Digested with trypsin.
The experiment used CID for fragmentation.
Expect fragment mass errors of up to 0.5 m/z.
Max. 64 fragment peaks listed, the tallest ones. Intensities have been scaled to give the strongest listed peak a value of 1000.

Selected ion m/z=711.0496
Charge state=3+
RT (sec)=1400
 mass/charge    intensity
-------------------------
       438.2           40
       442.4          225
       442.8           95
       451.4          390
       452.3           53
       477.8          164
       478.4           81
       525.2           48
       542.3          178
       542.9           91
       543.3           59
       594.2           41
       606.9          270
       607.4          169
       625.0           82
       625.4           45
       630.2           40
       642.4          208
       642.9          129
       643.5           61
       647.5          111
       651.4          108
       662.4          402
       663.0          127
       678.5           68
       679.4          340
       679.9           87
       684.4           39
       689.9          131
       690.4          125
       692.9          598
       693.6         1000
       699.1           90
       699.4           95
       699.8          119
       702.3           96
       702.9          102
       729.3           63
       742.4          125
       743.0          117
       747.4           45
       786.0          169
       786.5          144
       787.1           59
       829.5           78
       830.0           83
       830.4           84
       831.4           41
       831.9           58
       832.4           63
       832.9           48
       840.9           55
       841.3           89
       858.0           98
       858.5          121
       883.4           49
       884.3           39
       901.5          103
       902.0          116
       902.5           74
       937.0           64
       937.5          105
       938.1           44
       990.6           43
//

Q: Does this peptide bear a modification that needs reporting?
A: Yes. The peptide carries the following: a TMTpro tag on K14 and a TMTpro tag on K15.

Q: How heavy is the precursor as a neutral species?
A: Result 2130.127 Da; calc: (m/z − 1.00728) × 3.

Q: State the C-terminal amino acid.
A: It is lysine (K).

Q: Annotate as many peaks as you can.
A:
y1+	451.4
y2++	442.4
y7++	692.9
y8++	742.4
y9++	786.0
y10++	829.5
y11++	858.5
y12++	901.5
y13++	937.0
b8+	747.4
b13++	625.0
b14++	840.9
b7-H2O+	630.2
b8-H2O+	729.3
y1+ iso1	452.3

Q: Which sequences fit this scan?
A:
1. EEASGSSVTAEEAK[TMTpro]K[TMTpro] [99%]

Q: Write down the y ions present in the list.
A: y1, y2, y7, y8, y9, y10, y11, y12 and y13.